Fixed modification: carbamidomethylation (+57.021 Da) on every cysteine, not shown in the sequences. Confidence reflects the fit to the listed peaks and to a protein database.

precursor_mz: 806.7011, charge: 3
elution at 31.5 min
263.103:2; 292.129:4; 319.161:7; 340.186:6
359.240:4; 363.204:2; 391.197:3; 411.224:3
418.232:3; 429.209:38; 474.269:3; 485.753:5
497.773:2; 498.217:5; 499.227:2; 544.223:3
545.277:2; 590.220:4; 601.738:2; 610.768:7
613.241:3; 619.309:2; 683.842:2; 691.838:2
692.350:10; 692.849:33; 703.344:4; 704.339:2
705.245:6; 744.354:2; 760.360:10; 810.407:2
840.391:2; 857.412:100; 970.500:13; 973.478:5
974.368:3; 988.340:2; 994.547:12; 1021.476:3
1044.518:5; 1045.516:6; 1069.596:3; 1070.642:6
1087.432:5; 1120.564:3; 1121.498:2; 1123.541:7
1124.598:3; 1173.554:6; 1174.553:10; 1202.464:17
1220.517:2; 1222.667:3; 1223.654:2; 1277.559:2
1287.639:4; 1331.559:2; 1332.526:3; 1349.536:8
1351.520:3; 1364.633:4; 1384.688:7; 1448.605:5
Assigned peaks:
  263.103 internal DF
  359.240 y3
  429.209 y8^2
  474.269 y4
  485.753 y9^2
  498.217 internal PDGID
  590.220 b5
  703.344 y6
  705.245 b6
  760.360 y7
  840.391 y8-NH3
  857.412 y8
  970.500 y9
  1087.432 b10
  1202.464 b11
  1349.536 b12
  1448.605 b13
Suggested sequence: VDTNCDPDGIDFVIPGNDDAIR - 99%
Mods: only the fixed ones; Precursor error: +0.4 ppm; Backbone bonds with an ion: 11 of 21; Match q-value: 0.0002; Protein's organism: Myxococcus xanthus; Precursor neutral mass: 2417.081 Da; Termini: one end was not made by the enzyme; Order not fixed by the main ion series: V1-C5, P7-I10, N17-D18, A20-R22

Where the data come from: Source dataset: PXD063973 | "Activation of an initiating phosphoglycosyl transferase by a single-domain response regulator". The biological source of the sample is Myxococcus xanthus DK 1622. Sample details: strain: DK1622 background; material: cells. Digestion of the proteins employed trypsin. Instrument: Orbitrap Exploris 480, HCD.